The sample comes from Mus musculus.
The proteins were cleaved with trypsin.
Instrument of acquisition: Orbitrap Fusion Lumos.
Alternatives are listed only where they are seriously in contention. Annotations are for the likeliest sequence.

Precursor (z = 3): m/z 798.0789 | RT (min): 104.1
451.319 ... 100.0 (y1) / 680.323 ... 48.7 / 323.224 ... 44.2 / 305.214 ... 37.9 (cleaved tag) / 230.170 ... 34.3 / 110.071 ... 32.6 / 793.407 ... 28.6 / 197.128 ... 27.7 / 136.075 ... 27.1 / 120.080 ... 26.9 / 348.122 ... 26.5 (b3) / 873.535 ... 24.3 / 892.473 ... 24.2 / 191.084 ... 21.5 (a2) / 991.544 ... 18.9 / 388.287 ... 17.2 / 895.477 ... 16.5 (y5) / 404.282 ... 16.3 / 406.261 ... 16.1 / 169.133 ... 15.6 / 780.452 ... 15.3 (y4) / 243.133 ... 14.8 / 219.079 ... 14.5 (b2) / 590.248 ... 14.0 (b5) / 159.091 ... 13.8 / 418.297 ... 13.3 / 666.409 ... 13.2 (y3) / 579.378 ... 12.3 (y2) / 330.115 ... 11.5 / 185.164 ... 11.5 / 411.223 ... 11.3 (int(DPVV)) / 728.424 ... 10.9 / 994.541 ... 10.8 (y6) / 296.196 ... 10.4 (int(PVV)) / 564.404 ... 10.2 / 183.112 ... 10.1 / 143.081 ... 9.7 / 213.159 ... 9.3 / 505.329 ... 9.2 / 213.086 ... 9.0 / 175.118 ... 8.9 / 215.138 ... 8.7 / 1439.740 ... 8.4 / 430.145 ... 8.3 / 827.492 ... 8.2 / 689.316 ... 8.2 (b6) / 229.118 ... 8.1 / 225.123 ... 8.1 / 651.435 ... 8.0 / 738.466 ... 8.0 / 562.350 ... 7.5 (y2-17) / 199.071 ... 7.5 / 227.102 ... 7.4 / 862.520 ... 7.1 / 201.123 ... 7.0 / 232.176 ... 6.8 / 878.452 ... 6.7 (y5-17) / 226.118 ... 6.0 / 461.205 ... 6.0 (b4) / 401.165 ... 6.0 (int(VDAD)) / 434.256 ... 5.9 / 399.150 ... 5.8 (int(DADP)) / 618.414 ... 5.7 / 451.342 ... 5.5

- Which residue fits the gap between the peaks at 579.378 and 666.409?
  The difference is 87.031, which corresponds to serine (S), residue mass 87.032.

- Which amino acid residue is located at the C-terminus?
  K = lysine.

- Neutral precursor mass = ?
  From (m/z − 1.00728) × 3 we get 2391.215 Da.

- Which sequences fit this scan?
  SMEIEVLVDADPVVDNSQK[TMTpro]
P(correct): 0.99

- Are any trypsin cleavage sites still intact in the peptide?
  None were missed.

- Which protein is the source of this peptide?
  Cytosolic acyl coenzyme A thioester hydrolase (Acot7, Q91V12), residues 304 to 322.

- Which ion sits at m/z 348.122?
  At m/z 348.122 the ion is b3, which denotes the first 3 residues (SME), charge 1+.